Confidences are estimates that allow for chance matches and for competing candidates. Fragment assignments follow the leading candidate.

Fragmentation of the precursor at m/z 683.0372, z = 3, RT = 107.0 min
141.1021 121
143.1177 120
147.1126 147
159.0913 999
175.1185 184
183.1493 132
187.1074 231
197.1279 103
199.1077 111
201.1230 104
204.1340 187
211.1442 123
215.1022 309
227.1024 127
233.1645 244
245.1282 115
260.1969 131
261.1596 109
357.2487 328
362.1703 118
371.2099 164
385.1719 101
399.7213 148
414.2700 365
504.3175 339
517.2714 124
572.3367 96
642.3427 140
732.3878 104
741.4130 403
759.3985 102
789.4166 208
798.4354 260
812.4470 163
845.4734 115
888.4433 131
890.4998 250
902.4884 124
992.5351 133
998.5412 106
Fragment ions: y1 +K 147.1126, y2 +L 260.1969, y3 +P 357.2487, y7 741.4130, y7++ 371.2099, y8 +A 812.4470, y9 +W 998.5412, b5 642.3427, b6 +F 789.4166, b7 +I 902.4884, int. APES 385.1719, immonium W 159.0913
Candidate peptides:
1. [Carbamidomethyl]-KEDLVFIFWAPESAPLK [55%]
2. K[Carbamidomethyl]EDLVFIFWAPESAPLK [10%]
3. something else [35%]
Measured neutral mass: 2046.090 Da

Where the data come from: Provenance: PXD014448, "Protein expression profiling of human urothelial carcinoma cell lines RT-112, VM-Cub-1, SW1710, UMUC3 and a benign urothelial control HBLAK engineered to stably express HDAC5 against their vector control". The biological source of the sample is Homo sapiens. The sample: strain: RT-112; material: cultured cells; genotype: HDAC5 overexpression (lentiviral); health: urothelial carcinoma; medium: DMEM GlutaMAX with 10% fetal calf serum. Protein cleavage by trypsin. Tandem mass spectra were obtained on Q Exactive by means of HCD fragmentation.